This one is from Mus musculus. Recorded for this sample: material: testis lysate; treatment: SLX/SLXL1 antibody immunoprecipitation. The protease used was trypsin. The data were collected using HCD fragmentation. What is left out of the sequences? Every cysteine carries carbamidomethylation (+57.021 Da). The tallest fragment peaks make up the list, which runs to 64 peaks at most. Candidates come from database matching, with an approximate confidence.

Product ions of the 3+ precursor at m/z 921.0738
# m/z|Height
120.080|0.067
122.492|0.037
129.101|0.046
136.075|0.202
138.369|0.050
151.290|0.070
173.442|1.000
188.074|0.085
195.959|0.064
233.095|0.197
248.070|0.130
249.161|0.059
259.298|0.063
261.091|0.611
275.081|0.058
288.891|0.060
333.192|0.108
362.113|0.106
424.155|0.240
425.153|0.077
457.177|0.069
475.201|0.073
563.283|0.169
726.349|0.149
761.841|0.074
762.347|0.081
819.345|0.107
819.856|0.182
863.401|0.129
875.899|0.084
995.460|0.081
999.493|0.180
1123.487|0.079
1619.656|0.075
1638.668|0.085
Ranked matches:
* MEYLSCNILN[+0.9840]GNTQQMHYTEWK (prob. 75%)
* MEYLSCNILNGNTQQ[+0.9840]MHYTEWK (prob. 10%)
The doubt is over which residue is modified.
Protein match: X-linked retinitis pigmentosa GTPase regulator-interacting protein 1 (Rpgrip1, Q9EPQ2) | Residues: 1060-1081 | Taxon: Mus musculus | Precursor neutral mass: 2760.200 Da
Fragment ions (top candidate):
333.192	y2
563.283	y4
726.349	y5
863.401	y6
761.841	y12²⁺
819.345	y13²⁺
875.899	y14²⁺
261.091	b2
424.155	b3
129.101	y1-H2O
233.095	a2
248.070	int SC
275.081	int CN
362.113	int SCN
475.201	int LSCN
136.075	Y immonium
762.347	y12²⁺ iso1